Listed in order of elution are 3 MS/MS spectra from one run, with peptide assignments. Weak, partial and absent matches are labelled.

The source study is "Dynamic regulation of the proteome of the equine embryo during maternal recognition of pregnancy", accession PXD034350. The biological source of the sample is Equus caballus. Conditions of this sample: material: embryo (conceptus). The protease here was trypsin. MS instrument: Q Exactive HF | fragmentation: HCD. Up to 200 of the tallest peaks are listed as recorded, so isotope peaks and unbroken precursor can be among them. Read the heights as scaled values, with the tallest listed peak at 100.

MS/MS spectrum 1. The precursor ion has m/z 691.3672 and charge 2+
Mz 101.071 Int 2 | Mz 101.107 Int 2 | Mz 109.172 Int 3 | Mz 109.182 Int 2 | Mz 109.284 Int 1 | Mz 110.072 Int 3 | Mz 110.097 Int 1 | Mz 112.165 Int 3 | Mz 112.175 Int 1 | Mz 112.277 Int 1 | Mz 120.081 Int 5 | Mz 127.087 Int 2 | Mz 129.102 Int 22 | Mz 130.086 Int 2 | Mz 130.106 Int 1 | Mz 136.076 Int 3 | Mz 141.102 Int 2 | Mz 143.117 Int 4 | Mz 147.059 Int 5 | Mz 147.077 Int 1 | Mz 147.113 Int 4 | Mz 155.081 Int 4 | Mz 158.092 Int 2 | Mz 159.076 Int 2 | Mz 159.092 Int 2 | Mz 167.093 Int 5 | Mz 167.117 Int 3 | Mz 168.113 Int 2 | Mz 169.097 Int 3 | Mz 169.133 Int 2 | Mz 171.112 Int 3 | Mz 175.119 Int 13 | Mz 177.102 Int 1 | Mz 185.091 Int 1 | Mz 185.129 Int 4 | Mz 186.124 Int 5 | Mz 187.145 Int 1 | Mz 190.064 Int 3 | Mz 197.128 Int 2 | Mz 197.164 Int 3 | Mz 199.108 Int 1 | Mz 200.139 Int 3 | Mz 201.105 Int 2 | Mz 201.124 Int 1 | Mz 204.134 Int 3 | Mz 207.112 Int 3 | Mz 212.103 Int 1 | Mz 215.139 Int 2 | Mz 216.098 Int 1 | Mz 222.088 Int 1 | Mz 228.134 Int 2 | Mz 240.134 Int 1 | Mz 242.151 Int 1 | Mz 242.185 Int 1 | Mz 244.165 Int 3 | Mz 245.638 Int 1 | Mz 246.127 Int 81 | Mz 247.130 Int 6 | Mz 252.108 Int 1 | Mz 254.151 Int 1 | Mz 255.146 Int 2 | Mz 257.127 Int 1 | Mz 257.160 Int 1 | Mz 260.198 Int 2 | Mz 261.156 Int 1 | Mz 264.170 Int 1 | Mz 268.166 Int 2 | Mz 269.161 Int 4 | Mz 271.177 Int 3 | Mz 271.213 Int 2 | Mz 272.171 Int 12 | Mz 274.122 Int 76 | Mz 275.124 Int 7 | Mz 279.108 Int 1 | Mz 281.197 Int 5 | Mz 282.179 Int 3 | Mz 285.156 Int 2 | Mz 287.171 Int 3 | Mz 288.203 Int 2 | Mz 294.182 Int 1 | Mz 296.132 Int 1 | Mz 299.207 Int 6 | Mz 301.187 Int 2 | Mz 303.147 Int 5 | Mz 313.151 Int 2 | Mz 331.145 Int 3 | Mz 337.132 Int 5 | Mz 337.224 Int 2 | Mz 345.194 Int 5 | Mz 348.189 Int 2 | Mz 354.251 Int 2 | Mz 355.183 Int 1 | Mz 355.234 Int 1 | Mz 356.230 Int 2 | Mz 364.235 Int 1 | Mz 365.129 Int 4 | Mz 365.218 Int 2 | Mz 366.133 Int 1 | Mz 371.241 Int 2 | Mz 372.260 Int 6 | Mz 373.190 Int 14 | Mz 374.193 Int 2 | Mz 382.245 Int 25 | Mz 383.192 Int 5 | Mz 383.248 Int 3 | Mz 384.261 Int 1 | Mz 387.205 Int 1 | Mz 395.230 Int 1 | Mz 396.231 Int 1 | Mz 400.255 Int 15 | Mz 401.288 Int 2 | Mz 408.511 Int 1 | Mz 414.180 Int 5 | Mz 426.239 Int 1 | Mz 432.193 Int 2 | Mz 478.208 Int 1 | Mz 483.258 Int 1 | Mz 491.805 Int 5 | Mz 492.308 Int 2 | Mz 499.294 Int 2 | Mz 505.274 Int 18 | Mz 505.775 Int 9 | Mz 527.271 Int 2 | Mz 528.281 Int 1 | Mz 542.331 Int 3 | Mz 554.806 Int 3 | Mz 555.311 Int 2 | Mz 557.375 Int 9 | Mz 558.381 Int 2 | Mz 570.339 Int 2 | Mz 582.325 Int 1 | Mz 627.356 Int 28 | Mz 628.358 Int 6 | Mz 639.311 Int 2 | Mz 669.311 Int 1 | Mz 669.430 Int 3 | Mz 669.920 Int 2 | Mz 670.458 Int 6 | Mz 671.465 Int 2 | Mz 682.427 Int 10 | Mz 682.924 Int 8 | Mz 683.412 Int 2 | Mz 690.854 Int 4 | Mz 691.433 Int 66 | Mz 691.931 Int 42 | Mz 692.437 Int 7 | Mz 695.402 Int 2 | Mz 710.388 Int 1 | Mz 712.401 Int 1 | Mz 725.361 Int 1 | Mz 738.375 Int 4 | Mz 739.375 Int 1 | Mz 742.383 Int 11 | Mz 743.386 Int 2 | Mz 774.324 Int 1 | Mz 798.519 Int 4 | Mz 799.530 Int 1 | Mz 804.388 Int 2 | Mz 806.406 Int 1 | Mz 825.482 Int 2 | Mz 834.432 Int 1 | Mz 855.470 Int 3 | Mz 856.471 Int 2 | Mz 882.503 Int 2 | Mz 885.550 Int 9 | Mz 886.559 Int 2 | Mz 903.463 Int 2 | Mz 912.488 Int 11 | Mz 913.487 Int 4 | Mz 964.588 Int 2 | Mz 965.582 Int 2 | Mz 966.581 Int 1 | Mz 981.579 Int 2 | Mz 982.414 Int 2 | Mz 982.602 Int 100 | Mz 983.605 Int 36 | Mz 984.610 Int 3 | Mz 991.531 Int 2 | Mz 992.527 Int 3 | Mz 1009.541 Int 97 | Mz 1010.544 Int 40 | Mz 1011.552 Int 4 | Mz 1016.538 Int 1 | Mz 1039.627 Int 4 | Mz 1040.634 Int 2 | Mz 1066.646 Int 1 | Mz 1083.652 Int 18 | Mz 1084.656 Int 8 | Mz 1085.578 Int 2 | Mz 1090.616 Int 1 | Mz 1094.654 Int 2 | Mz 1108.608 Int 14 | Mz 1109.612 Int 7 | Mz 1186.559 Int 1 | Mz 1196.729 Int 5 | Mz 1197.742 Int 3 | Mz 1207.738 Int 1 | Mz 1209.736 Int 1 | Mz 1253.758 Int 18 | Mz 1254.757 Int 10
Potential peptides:
1. [Carbamyl]-MVVPGLDGAQVPR: leaning
Precursor neutral mass: 1380.720 Da
Ion assignments:
175.119: y1 +R
272.171: y2 +P
371.241: y3 +V
499.294: y4 +Q
570.339: y5 +A
627.356: y6 +G
742.383: y7 +D
855.470: y8 +L
912.488: y9 +G
1009.541: y10 +P
505.274: y10(2+)
1108.608: y11 +V
554.806: y11(2+)
274.122: b2 +[Carbamyl]-MV
373.190: b3 +V
158.092: y1-NH3
255.146: y2-NH3
725.361: y7-NH3
991.531: y10-H2O
355.183: b3-H2O
147.059: a1
246.127: a2
345.194: a3
127.087: int PG-CO
143.117: int GL-CO
155.081: int PG
169.133: int VP-CO
171.112: int GL
197.128: int VP
200.139: int QV-CO
228.134: int QV
254.151: int VPG
268.166: int PGL
383.192: int PGLD
101.071: Q immonium
247.130: a2 13C
275.124: b2 13C
374.193: b3 13C
505.775: y10(2+) 13C
555.311: y11(2+) 13C
628.358: y6 13C
743.386: y7 13C
856.471: y8 13C
913.487: y9 13C
1010.544: y10 13C
1011.552: y10 13C2
1109.612: y11 13C

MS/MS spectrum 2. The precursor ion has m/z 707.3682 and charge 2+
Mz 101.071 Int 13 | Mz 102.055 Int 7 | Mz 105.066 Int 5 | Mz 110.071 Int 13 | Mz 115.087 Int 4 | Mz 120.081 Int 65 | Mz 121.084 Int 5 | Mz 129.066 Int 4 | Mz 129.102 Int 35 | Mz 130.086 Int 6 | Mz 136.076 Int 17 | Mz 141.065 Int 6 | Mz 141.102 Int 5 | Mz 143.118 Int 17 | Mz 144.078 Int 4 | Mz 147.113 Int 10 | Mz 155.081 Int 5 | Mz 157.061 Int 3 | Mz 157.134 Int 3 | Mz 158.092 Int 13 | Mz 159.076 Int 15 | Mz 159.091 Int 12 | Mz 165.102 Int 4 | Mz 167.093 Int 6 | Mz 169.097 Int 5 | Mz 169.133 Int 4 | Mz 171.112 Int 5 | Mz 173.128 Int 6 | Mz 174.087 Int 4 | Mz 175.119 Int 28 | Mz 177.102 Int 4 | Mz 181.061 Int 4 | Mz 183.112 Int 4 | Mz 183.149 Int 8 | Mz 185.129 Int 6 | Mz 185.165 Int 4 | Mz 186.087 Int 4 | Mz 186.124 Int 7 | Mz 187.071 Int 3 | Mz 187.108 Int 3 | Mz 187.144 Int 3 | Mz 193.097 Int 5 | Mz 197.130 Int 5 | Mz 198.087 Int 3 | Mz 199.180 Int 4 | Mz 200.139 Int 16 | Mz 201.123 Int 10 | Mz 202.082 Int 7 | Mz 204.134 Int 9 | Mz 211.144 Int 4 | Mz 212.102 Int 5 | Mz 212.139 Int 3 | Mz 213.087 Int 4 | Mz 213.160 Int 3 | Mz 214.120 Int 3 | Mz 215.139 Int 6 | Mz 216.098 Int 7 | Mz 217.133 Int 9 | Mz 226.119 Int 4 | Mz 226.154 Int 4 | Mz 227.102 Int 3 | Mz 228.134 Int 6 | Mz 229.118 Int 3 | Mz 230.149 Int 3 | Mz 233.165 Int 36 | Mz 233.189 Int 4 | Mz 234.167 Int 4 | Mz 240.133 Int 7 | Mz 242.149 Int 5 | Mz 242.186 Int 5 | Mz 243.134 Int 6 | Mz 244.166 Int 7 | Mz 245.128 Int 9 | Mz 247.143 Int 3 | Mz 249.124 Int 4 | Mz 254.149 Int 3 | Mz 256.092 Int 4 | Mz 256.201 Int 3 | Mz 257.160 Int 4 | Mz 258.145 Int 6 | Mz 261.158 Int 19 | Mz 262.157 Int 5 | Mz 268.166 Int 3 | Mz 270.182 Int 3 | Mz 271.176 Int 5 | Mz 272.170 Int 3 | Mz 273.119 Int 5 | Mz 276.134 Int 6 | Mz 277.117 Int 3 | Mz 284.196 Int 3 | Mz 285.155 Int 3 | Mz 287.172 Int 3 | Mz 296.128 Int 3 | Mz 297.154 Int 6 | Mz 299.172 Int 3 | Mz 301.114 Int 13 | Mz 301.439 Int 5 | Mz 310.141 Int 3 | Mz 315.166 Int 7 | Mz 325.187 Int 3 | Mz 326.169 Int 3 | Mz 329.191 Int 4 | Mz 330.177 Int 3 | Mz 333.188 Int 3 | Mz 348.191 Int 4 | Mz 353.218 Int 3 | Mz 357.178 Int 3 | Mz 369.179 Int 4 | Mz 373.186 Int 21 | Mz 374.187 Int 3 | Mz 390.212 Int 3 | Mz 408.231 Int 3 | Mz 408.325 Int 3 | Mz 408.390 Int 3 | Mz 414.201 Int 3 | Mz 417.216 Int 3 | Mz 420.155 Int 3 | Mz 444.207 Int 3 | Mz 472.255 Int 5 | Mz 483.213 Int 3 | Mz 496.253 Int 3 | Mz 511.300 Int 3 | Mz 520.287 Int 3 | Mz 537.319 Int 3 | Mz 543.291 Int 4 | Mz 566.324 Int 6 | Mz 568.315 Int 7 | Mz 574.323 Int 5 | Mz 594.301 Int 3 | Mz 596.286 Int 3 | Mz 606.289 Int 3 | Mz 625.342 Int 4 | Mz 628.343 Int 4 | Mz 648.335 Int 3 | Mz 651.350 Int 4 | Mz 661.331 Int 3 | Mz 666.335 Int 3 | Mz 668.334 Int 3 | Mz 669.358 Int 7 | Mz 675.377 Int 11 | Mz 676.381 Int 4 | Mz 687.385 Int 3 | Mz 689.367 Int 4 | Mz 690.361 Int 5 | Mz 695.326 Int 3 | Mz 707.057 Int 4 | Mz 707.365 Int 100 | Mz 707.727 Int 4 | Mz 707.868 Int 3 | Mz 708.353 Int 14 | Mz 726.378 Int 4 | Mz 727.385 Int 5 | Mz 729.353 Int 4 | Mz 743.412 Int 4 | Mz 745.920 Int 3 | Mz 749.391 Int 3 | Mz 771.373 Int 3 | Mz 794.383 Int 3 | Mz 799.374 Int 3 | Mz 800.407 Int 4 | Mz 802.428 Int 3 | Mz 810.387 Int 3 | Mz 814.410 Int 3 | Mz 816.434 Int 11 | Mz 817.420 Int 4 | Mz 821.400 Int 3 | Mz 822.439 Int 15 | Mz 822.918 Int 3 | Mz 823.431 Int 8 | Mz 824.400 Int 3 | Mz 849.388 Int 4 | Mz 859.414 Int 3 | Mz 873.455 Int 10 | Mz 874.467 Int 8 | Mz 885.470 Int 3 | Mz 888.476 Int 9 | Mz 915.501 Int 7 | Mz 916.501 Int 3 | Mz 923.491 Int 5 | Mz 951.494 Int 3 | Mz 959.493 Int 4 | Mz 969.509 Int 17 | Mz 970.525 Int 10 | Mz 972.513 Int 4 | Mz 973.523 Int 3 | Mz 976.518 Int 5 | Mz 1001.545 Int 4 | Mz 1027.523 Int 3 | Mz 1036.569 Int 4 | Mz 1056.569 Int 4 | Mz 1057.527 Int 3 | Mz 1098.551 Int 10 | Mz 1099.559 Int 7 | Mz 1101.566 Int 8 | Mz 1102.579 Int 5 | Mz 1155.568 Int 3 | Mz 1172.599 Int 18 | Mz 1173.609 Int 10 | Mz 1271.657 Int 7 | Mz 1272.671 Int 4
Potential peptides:
1. NSLEFFTSLAQR picked at isotope +1: fairly confident
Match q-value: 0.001 | Protein: Guanine nucleotide-binding protein-like 3 (GNL3, F7C4W8) | Precursor neutral mass: 1412.722 Da (M+1 peak) | Order not shown by the fragments: N1-S2, S8-Q11
Ion assignments:
175.119: y1 +R
574.323: y5
675.377: y6 +T
822.439: y7 +F
969.509: y8 +F
1098.551: y9 +E
202.082: b2 +NS
315.166: b3 +L
444.207: b4 +E
158.092: y1-NH3
329.191: y6-H2O(2+)
951.494: y8-H2O
297.154: b3-H2O
174.087: a2
287.172: a3
101.071: Q immonium
102.055: E immonium
120.081: F immonium
121.084: F immonium 13C
676.381: y6 13C
1099.559: y9 13C

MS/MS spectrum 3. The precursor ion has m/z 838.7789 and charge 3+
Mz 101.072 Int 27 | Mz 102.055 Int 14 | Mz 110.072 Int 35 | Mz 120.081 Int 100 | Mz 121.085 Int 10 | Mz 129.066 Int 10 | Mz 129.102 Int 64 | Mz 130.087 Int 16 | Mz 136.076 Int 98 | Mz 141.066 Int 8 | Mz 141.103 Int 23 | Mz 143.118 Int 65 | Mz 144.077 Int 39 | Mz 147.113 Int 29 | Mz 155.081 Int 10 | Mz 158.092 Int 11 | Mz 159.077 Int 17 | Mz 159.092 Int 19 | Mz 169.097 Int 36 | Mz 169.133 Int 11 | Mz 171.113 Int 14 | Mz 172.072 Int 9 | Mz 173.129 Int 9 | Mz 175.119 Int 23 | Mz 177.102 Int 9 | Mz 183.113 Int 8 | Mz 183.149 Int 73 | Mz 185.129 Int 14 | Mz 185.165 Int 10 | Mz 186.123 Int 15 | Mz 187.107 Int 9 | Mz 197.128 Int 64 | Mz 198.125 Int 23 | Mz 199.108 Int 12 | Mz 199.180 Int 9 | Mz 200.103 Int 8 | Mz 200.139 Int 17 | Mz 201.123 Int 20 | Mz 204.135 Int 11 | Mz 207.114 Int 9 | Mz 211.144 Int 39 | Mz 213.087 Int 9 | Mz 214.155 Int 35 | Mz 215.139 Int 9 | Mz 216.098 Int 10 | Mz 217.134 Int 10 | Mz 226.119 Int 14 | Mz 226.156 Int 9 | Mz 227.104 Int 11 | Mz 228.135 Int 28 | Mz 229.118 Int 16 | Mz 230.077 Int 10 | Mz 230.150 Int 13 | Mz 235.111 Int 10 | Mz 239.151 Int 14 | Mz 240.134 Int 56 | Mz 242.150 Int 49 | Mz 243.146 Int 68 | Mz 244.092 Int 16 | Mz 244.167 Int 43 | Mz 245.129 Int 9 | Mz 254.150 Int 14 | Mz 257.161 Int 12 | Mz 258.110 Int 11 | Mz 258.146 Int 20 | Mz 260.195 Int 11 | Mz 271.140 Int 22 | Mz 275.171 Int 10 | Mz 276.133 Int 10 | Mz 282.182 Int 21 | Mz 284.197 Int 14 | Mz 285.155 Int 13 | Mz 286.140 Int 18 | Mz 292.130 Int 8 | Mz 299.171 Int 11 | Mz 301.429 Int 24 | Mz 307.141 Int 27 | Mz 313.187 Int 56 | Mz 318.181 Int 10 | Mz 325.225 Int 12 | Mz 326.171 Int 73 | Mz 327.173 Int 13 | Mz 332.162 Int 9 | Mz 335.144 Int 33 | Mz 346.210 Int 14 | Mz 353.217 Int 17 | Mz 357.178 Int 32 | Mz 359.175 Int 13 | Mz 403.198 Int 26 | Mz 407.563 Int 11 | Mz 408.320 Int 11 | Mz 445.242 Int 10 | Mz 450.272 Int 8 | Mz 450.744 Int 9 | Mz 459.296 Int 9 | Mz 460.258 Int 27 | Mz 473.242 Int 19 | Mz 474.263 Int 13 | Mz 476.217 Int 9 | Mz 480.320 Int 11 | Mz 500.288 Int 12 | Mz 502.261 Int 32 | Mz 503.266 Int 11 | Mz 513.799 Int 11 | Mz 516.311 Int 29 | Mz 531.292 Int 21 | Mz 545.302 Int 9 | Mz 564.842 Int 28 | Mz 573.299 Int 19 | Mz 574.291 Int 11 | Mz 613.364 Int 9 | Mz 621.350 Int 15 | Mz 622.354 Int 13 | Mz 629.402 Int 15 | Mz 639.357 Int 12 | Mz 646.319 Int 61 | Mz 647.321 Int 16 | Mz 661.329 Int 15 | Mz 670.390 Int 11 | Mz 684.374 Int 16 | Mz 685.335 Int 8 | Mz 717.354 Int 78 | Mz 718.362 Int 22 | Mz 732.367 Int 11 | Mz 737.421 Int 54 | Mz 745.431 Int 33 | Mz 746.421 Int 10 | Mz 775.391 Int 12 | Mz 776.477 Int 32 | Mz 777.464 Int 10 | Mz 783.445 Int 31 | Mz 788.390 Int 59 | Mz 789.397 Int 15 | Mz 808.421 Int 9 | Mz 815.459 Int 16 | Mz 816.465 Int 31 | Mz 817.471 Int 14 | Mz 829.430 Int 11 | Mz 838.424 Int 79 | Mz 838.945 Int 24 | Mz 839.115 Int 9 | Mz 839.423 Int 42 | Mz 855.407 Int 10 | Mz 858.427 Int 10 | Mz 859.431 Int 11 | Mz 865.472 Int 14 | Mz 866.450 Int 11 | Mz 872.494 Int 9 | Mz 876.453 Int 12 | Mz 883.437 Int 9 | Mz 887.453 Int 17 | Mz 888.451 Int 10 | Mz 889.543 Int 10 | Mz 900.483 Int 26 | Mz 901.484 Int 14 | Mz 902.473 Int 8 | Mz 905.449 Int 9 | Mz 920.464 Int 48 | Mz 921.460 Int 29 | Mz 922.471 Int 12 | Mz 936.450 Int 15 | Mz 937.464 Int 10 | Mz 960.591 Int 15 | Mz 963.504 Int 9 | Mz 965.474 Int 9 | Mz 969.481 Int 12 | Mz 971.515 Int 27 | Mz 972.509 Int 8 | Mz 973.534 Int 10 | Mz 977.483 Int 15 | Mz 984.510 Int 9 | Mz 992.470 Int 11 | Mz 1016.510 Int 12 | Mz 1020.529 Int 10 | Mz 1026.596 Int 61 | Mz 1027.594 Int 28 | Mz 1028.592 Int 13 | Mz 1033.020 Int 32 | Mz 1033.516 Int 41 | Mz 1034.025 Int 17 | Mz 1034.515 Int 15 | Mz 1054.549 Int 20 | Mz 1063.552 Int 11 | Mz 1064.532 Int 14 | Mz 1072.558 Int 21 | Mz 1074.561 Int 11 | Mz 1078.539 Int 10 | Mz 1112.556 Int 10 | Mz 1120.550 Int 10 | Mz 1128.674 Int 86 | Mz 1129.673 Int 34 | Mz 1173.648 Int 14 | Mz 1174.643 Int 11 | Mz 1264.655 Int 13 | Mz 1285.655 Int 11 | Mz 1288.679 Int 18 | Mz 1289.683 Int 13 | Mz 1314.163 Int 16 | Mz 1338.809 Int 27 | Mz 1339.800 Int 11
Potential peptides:
1. [Carbamidomethyl]-IAAFADAAVEPIDFPIAPAYAVPK: fairly confident
Precursor error: -2.3 ppm | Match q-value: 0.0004 | Precursor neutral mass: 2513.315 Da | Order not shown by the fragments: P11-I12, P15-I16, P18-V22
Ion assignments:
147.113: y1 +K
244.167: y2 +P
745.431: y7
816.465: y8 +A
1026.596: y10 +PI
513.799: y10(2+)
1173.648: y11 +F
1288.679: y12 +D
171.113: b1 +[Carbamidomethyl]-I
242.150: b2 +A
313.187: b3 +A
460.258: b4 +F
531.292: b5 +A
646.319: b6 +D
717.354: b7 +A
788.390: b8 +A
887.453: b9 +V
1016.510: b10 +E
129.102: y1-H2O
130.087: y1-NH3
226.156: y2-H2O
325.225: y3-H2O
143.118: a1
214.155: a2
240.134: int APA
258.110: int ADA
282.182: int PIA
326.171: int VEP
332.162: int PAY
353.217: int IAPA
357.178: int DAAV
403.198: int APAY
450.272: int PIAPA
473.242: int PIDF
102.055: E immonium
120.081: F immonium
136.076: Y immonium
121.085: F immonium 13C
327.173: int VEP 13C
647.321: b6 13C
718.362: b7 13C
789.397: b8 13C
817.471: y8 13C
888.451: b9 13C
1027.594: y10 13C
1028.592: y10 13C2
1174.643: y11 13C
1289.683: y12 13C